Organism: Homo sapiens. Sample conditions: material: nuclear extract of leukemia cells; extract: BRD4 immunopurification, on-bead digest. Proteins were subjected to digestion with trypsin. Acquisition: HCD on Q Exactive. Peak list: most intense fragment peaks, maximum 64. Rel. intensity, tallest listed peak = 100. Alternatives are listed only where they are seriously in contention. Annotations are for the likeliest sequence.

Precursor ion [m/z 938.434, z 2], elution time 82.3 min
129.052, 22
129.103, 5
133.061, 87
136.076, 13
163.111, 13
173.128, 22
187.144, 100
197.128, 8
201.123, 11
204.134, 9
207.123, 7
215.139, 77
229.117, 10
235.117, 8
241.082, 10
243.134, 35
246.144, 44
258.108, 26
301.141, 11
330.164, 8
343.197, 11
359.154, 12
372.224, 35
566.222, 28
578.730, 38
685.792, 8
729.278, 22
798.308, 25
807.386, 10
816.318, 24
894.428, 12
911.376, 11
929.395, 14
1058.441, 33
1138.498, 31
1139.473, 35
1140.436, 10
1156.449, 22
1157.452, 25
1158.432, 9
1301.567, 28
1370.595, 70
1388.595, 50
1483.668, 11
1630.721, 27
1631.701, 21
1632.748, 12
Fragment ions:
133.061 → y1+ +N
246.144 → y2+ +I
215.139 → b2+ +TI
343.197 → b3+ +Q
894.428 → b8+
1138.498 → b10+ +ED
1301.567 → b11+ +Y
1388.595 → b12+ +S
1630.721 → b14+ +IE
229.117 → y2-NH3+
197.128 → b2-H2O+
1370.595 → b12-H2O+
685.792 → b12-H2O++
1483.668 → b13-H2O+
187.144 → a2+
173.128 → internal-SI-CO
201.123 → internal-SI
207.123 → internal-PH-CO
235.117 → internal-PH
243.134 → internal-IE
258.108 → internal-QE
330.164 → internal-SIE
359.154 → internal-QET
566.222 → internal-PHSED
729.278 → internal-PHSEDY
136.076 → Y immonium
Candidate: TIQETPHSEDYSIEIN
Confidence in the match: 99%
Modifications: none
Monoisotopic mass: 1874.8534 Da
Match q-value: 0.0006
Source protein: Hemogen (HEMGN, Q9BXL5)
Location: 342-357
Protein's organism: Homo sapiens
Neutral mass: 1874.853 Da
Specificity: one end was not made by the enzyme